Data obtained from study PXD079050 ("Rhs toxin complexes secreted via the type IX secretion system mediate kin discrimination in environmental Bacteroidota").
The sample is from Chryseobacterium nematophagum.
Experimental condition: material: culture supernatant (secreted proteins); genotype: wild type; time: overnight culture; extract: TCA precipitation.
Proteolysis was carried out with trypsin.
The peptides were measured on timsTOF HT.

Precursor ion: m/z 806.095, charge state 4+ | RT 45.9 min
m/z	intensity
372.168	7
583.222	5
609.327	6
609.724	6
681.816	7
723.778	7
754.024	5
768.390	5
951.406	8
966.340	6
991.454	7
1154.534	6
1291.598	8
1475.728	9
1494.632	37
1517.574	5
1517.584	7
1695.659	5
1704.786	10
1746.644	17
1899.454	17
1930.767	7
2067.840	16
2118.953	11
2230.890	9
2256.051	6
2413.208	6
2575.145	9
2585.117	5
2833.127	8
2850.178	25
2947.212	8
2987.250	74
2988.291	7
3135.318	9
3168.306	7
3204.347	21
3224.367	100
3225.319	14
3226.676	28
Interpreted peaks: [(609.327, "y5"), (991.454, "y8"), (1154.534, "y9"), (1291.598, "y10"), (681.816, "y11²⁺"), (1475.728, "y12"), (1704.786, "y14"), (2118.953, "y18"), (2256.051, "y19"), (2575.145, "y22"), (2850.178, "y24"), (2987.250, "y25"), (372.168, "b3"), (966.340, "b8"), (609.724, "b10²⁺"), (723.778, "b12²⁺"), (1517.574, "b13"), (1746.644, "b15"), (1930.767, "b17"), (2067.840, "b18"), (2230.890, "b19"), (2833.127, "b24")]
Ranking:
  SFHC[+57.0215]DSMTHDDLANDIAHYMNHYGIEK 99%
PTMs: carbamidomethylation on C4
Explained intensity: 48%
Bond coverage: 15 of 26
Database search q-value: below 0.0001
From protein: Alpha/beta fold hydrolase (D1632_07800, A0A3M7L9U5)
Taxon: Chryseobacterium nematophagum
Measured neutral mass: 3220.351 Da